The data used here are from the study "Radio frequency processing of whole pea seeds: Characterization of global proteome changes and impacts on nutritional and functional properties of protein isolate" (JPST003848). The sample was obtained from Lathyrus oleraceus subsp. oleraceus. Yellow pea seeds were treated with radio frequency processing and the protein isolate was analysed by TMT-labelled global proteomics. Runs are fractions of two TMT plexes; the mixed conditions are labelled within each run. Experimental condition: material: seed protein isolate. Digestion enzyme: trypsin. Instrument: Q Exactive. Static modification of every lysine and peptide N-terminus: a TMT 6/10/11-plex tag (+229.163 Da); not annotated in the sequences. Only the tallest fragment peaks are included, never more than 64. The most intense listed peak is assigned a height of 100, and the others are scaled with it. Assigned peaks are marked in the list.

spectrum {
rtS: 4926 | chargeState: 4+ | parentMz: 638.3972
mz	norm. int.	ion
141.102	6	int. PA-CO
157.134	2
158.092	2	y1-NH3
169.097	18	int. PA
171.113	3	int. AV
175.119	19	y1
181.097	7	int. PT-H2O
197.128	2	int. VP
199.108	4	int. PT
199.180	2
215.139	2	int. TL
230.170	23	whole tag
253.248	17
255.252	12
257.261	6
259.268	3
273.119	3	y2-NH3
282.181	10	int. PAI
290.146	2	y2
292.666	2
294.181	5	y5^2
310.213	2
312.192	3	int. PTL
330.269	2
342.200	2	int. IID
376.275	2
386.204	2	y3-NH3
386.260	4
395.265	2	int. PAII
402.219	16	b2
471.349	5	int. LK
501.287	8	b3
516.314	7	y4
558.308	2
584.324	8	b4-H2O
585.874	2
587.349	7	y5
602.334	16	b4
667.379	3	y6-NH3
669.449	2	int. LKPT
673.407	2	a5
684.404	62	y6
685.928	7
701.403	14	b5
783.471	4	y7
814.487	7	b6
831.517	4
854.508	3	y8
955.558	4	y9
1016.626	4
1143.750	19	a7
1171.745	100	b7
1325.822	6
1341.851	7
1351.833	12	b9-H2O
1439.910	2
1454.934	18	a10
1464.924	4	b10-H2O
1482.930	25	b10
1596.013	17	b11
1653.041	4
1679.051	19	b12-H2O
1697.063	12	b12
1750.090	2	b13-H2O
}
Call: GDVTVLKPTLLTAVPAIIDR - confident
Calculated monoisotopic mass: 2549.5562 Da
Intensity explained: 85%
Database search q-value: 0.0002
Stretches of unproven order: G1-D2, P8-L10